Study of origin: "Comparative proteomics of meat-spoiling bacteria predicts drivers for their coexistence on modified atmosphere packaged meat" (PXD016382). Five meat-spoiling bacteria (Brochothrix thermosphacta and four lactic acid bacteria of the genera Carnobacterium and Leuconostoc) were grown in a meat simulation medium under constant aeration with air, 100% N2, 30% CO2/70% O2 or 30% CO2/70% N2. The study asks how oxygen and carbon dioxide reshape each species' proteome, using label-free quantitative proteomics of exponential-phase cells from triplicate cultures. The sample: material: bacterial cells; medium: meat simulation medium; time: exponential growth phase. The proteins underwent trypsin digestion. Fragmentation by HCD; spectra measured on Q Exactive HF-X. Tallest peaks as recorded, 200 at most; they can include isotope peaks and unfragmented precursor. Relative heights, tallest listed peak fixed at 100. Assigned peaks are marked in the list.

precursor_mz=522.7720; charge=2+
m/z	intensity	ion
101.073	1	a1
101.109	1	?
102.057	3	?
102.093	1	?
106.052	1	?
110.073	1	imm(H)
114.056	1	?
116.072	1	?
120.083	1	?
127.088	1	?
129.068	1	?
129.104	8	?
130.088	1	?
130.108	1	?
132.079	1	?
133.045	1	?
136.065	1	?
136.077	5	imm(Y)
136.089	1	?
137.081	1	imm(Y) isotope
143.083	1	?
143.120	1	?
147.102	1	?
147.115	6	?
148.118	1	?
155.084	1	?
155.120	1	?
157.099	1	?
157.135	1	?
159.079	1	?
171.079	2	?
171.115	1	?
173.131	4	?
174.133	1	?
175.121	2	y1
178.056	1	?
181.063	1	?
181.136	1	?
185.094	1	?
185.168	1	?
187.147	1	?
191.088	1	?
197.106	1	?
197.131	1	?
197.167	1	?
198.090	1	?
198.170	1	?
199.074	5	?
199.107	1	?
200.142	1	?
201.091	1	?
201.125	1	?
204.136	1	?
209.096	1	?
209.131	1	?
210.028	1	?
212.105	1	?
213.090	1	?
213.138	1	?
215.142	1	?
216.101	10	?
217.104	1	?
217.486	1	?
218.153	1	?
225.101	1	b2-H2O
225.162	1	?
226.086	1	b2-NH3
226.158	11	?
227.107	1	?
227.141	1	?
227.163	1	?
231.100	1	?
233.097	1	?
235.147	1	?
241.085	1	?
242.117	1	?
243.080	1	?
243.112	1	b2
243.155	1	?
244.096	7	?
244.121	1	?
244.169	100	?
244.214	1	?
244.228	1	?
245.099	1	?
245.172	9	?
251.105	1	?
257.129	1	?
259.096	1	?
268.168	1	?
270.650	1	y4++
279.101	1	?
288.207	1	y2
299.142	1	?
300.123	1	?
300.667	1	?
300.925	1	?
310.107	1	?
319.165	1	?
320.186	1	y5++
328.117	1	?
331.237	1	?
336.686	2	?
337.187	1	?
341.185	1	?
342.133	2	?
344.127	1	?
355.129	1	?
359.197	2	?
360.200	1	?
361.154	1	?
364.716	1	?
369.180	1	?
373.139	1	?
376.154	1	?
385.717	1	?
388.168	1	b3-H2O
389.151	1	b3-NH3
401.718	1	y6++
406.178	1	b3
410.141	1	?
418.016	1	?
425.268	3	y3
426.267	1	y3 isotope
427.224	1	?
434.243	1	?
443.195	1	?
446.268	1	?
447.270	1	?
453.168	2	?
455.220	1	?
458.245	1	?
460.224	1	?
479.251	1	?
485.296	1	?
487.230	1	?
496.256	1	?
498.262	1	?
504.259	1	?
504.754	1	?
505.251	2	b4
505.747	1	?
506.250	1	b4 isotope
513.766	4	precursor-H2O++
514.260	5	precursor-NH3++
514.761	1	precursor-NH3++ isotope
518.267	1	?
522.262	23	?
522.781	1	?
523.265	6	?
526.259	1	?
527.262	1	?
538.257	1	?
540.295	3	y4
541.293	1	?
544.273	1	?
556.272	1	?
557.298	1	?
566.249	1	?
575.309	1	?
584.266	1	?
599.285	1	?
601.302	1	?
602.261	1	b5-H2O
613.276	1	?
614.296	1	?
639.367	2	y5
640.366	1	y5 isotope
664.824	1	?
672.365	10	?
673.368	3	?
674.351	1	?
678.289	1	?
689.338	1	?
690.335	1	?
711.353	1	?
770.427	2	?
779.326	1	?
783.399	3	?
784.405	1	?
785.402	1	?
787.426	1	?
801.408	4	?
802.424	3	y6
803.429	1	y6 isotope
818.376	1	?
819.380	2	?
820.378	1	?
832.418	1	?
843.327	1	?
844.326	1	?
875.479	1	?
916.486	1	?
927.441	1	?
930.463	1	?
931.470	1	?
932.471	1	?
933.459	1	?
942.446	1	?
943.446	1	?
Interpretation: QNYVDHIR (0.90)
Modified residues: none
Calculated mass: 1043.5148 Da
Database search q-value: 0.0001
Order taken from the database: Q1-N2